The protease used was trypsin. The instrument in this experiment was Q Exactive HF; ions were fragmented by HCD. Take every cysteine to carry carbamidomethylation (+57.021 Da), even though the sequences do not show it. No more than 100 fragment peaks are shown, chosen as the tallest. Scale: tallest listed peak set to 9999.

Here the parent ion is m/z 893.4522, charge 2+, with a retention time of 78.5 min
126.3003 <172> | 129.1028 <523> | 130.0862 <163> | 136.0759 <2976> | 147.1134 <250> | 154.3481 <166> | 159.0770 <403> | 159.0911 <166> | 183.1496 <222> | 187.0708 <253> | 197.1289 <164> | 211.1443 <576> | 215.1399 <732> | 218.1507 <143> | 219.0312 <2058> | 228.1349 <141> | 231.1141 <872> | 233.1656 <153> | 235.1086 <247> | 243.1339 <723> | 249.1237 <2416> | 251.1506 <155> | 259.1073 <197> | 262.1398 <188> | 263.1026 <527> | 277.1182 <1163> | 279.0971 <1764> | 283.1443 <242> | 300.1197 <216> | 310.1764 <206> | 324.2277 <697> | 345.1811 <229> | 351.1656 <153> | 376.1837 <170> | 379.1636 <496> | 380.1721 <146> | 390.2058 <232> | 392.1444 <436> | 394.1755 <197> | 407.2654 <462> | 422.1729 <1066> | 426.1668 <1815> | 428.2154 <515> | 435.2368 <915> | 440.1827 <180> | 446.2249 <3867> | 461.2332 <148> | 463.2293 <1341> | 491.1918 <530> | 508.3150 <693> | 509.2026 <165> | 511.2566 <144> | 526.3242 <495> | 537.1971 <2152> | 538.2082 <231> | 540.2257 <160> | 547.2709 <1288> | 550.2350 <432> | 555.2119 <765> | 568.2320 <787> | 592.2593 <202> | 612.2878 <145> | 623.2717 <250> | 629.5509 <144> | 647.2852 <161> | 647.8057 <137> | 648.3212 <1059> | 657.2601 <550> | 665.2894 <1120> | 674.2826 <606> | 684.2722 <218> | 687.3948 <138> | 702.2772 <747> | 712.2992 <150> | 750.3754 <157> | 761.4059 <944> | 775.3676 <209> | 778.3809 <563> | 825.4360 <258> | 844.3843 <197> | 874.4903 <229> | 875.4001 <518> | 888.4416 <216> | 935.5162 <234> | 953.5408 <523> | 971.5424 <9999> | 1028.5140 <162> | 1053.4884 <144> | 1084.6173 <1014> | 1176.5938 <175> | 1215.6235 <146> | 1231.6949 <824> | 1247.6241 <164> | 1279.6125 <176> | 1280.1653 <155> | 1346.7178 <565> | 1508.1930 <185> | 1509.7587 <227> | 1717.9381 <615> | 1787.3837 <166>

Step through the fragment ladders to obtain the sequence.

The precursor ion at m/z 893.4522 carries charge 2+, so its neutral mass is 1784.890 Da.

y ladder, starting at 19.018 for water plus a proton, read from the C-terminus:
y1 147.1134: +128.0956 = K
y2 262.1398: +115.0264 = D
y4 446.2249: +184.0851 = tentatively P + S, order unknown
y5 547.2709: +101.0460 = T
y6 648.3212: +101.0503 = T
y7 761.4059: +113.0847 = L/I
y8 874.4903: +113.0844 = L/I
y9 971.5424: +97.0521 = P
y10 1084.6173: +113.0749 = L/I
y11 1231.6949: +147.0776 = F
y12 1346.7178: +115.0229 = D
Beyond the last y ion, up to the whole peptide (MH+): 439.18 = a gap, left open

Series: b; read from: N-terminus; start: a proton (1.007):
b2 277.1182: +276.1109 = tentatively E + F, order unknown
b3 440.1827: +163.0645 = Y
b4 555.2119: +115.0292 = D
b5 702.2772: +147.0653 = F

Combined: <276.1109>YDFLPLLTT<184.0851>DK. These steps give only the mass of each gap. L = Leu or Ile.

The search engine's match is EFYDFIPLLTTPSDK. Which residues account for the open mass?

276.1109 Da is EF, whose residues add up to 276.111.
184.0851 Da is PS, whose residues add up to 184.085.
Peptide mass: 1784.887 Da (calculated).

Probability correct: 0.99
Assigned peaks:
129.1028	y1-H2O
130.0862	y1-NH3
136.0759	immonium Y
147.1134	y1
183.1496	internal-IP-CO
197.1289	internal-LT-H2O
211.1443	internal-IP
215.1399	internal-LT
235.1086	internal-DF-CO
249.1237	a2
259.1073	b2-H2O
262.1398	y2
263.1026	internal-DF
277.1182	b2
279.0971	internal-YD
300.1197	internal-PSD
324.2277	internal-IPL
422.1729	b3-H2O
426.1668	internal-FYD
428.2154	y4-H2O
440.1827	b3
446.2249	y4
526.3242	internal-PLLTT
537.1971	b4-H2O
547.2709	y5
555.2119	b4
648.3212	y6
674.2826	a5
684.2722	b5-H2O
702.2772	b5
761.4059	y7
874.4903	y8
953.5408	y9-H2O
971.5424	y9
1084.6173	y10
1231.6949	y11
1346.7178	y12